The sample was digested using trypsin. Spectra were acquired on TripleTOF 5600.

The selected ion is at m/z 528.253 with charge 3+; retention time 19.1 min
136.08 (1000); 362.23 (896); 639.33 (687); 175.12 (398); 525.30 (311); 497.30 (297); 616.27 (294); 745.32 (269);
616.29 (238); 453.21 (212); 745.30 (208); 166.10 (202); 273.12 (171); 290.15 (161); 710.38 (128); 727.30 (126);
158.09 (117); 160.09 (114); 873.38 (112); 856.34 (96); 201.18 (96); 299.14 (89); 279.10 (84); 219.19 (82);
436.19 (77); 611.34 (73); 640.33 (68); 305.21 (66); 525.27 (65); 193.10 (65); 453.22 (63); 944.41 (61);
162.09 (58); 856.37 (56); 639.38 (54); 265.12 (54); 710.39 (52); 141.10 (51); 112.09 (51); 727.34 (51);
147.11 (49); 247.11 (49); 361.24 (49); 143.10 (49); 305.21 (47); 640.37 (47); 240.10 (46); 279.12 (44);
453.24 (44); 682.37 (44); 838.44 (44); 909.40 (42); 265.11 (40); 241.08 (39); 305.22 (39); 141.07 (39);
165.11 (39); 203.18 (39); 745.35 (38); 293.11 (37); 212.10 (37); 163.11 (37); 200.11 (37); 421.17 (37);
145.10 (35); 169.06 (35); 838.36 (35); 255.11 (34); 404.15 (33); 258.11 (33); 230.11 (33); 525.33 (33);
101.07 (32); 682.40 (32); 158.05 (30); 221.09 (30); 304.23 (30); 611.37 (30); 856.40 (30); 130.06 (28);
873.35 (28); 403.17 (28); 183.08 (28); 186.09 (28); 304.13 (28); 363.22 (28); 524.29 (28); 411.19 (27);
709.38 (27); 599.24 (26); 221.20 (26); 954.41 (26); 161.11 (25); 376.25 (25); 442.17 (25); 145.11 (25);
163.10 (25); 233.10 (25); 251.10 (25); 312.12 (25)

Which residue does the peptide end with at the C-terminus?
R = arginine.

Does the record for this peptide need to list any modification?
Yes. Modification list: an iTRAQ 8-plex tag on the N-terminus.

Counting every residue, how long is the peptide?
Number of residues: 10.

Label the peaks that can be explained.
y(1) +R at 175.12, y(2) +D at 290.15, y(3) +Y at 453.21, y(4) +Y at 616.27, y(5) +E at 745.32, y(6) +Q at 873.38, y(7) +A at 944.41, b(1) +[iTRAQ8plex]-G at 362.23, b(2) +Y at 525.30, b(3) +N at 639.33, b(4) +A at 710.38, b(5) +Q at 838.44, y(1)-NH3 at 158.09, y(2)-NH3 at 273.12, y(4)-NH3 at 599.24, y(5)-H2O at 727.30, y(6)-NH3 at 856.34, a(2) at 497.30, a(3) at 611.34, internal QE-H2O at 240.10, internal YD-CO at 251.10, internal QE at 258.11, internal YD at 279.10, internal EY at 293.11, internal QEY at 421.17, Imm-Q at 101.07, Imm-R-NH3 at 112.09, Imm-Y at 136.08

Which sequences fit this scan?
[iTRAQ8plex]-GYNAQEYYDR
Chance of being right: 0.99

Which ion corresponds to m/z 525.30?
The ion observed at m/z 525.30 is b(2). It represents the first 2 residues (GY), charge 1+.